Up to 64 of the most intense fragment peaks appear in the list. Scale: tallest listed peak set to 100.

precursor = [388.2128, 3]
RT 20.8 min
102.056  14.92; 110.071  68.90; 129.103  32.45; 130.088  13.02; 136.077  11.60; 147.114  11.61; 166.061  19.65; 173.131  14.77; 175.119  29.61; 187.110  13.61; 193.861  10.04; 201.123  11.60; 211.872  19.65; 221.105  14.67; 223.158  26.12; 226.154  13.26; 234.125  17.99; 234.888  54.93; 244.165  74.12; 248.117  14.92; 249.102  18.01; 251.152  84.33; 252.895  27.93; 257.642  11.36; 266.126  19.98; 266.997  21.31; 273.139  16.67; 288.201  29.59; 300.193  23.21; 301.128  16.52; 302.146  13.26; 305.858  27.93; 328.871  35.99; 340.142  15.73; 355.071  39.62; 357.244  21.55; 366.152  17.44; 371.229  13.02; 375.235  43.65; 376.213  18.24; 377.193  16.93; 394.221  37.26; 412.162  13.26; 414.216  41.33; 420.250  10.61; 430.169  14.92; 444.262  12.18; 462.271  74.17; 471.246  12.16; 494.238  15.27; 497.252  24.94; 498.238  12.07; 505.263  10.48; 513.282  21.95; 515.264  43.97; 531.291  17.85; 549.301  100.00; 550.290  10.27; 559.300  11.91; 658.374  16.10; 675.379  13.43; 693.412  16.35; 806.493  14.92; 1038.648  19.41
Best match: LHYTVSSSLR - 99%
Molecular formula: C51H83N15O16
Calculated mass: 1161.6142 Da
Precursor error: +2.0 ppm
Bonds covered: 8 of 9
Protein: Disintegrin and metalloproteinase domain-containing protein 20-like (LOC100345032, G1SVE7)
Position in protein: 215-224
Observed mass: 1161.617 Da
Order taken from the database: L1-H2
Peak annotations: 110.071 is immonium H | 136.077 is immonium Y | 175.119 is y1 | 223.158 is a2 | 251.152 is b2 | 288.201 is y2 | 375.235 is y3 | 414.216 is b3 | 444.262 is y4-H2O | 462.271 is y4 | 497.252 is b4-H2O | 515.264 is b4 | 531.291 is y5-H2O | 549.301 is y5

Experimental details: The sample originates from Oryctolagus cuniculus cuniculus. Conditions of this sample: strain: paternal line R; material: spermatozoa. Proteolysis: trypsin. The spectra were recorded on TripleTOF 5600.